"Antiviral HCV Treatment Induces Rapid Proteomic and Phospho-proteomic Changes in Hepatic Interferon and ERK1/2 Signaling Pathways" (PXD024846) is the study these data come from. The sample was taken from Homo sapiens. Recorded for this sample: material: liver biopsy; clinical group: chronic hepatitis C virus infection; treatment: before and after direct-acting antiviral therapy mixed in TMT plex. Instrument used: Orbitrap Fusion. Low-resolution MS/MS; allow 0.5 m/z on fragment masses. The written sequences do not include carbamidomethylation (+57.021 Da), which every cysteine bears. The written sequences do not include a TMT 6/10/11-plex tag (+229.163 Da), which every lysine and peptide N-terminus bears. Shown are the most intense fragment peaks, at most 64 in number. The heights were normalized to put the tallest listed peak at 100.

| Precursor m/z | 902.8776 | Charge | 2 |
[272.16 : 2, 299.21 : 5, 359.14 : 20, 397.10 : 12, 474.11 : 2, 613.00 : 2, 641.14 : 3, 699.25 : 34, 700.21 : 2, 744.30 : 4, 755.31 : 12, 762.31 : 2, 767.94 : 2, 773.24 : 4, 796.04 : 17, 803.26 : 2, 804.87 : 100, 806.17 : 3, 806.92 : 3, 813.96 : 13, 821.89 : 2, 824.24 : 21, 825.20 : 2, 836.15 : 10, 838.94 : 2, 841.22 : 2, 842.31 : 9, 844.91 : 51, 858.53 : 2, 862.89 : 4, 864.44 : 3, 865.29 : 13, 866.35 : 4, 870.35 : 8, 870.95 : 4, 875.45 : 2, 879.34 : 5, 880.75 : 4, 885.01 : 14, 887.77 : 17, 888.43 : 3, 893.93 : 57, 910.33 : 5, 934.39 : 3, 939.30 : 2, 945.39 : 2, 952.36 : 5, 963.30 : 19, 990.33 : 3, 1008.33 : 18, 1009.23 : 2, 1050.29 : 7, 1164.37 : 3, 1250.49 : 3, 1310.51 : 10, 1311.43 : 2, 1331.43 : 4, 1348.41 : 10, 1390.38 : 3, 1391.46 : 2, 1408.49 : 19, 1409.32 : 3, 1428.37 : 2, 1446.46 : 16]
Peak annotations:
- 272.16: y2 +PR
- 359.14: y3 +S
- 474.11: y4 +D
- 699.25: y6 +PQ
- 963.30: y8 +PS[Phospho]
- 1050.29: y9 +S
- 1164.37: y10 +N
- 1408.49: y12 +PF
- 397.10: b1 +S[Phospho]
- 641.14: b3 +PF
- 755.31: b4 +N
- 842.31: b5 +S
- 939.30: b6 +P
- 1331.43: b9 +S[Phospho]PQ
- 1446.46: b10 +D
- 865.29: y8-H3PO4
- 945.39: y8-H2O
- 952.36: y9-H3PO4
- 1310.51: y12-H3PO4
- 744.30: b5-H3PO4
- 824.24: b5-H2O
- 841.22: b6-H3PO4
- 1008.33: b7-H3PO4
- 1348.41: b10-H3PO4
- 1428.37: b10-H2O
- 893.93: prec-H2O^2
- 700.21: y6 13C
- 1009.23: b7-H3PO4 13C
- 1409.32: y12 13C
Top candidate: S[Phospho]PFNSPS[Phospho]PQDSPR (confidence 99%)
Elemental formula: C68[13C]4H112N19[15N]O30P2
Precursor error: -1.5 ppm
Backbone bonds with an ion: 9 of 12
Protein match: Nuclear factor 1 C-type (NFIC, P08651)
Protein's organism: Homo sapiens
Stretches of unproven order: P2-F3, P8-Q9, P12-R13